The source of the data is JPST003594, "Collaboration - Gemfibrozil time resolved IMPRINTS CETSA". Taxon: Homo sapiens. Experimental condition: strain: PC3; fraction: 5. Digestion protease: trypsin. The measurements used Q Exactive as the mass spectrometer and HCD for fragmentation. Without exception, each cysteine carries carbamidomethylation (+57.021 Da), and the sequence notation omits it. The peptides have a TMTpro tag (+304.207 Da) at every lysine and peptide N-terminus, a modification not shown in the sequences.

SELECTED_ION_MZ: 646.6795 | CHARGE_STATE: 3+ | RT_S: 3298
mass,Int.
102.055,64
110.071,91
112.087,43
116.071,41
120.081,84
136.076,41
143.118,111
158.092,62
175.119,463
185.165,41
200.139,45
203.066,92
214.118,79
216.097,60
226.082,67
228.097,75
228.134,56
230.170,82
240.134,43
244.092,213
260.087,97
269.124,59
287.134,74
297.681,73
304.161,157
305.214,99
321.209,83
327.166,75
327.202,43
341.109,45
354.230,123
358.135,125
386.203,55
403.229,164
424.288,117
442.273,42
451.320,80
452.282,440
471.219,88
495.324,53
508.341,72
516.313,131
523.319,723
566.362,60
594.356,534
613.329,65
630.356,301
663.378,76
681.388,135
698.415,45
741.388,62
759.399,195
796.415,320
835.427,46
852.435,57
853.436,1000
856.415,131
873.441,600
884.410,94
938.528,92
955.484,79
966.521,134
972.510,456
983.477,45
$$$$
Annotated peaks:
m/z 175.119: y1 +R
m/z 304.161: y2 +E
m/z 403.229: y3 +V
m/z 516.313: y4 +L
m/z 630.356: y5 +N
m/z 759.399: y6 +E
m/z 873.441: y7 +N
m/z 972.510: y8 +V
m/z 452.282: b1 +F
m/z 523.319: b2 +A
m/z 594.356: b3 +A
m/z 681.388: b4 +S
m/z 796.415: b5 +D
m/z 853.436: b6 +G
m/z 966.521: b7 +I
m/z 158.092: y1-NH3
m/z 287.134: y2-NH3
m/z 386.203: y3-NH3
m/z 613.329: y5-NH3
m/z 741.388: y6-H2O
m/z 856.415: y7-NH3
m/z 955.484: y8-NH3
m/z 663.378: b4-H2O
m/z 835.427: b6-H2O
m/z 424.288: a1
m/z 495.324: a2
m/z 566.362: a3
m/z 938.528: a7
m/z 200.139: NL-CO internal
m/z 203.066: SD internal
m/z 214.118: VN internal
m/z 216.097: NE-CO internal
m/z 226.082: NE-H2O internal
m/z 228.134: NL internal
m/z 244.092: NE internal
m/z 260.087: SDG internal
m/z 327.202: IVN internal
m/z 358.135: NEN internal
m/z 471.219: NENL internal
m/z 102.055: imm E
m/z 112.087: imm R-NH3
m/z 120.081: imm F
m/z 305.214: intact tag
Candidate sequences:
1) FAASDGIVNENLVER [0.99]
Error: -0.6 ppm | Explained intensity: 85% | Neutral mass: 1937.017 Da